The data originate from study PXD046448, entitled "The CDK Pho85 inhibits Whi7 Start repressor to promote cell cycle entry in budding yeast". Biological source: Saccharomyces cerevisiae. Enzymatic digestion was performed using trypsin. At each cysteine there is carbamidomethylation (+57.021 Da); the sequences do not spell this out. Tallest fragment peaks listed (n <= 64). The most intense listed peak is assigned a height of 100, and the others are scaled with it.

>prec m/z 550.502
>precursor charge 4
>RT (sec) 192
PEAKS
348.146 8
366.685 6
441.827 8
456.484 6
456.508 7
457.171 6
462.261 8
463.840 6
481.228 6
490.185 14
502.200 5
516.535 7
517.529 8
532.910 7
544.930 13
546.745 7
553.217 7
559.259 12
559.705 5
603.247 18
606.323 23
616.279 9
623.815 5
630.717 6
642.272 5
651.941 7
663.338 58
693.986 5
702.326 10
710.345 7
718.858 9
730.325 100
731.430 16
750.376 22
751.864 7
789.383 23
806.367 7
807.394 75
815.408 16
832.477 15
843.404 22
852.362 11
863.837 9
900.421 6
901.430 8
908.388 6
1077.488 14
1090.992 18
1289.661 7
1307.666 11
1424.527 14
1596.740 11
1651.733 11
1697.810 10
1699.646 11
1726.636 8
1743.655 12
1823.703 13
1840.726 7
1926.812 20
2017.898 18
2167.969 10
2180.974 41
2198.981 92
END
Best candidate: HNSYTCEATHKTSTSPIVK with a calcium ion in place of two protons (+37.947 Da) (unlocalised) [35%]
Neutral mass: 2197.979 Da
Assignments: 731.430: y(7), 832.477: y(8), 718.858: y(13)^2, 1596.740: y(14), 532.910: y(14)^3, 1697.810: y(15), 502.200: b(4), 603.247: b(5), 456.508: b(11)^3, 490.185: b(12)^3, 1743.655: b(15), 1840.726: b(16), 651.941: b(17)^3, 710.345: y(13)-NH3^2, 1726.636: b(15)-NH3, 863.837: b(15)-NH3^2, 1823.703: b(16)-NH3, 2198.981: prec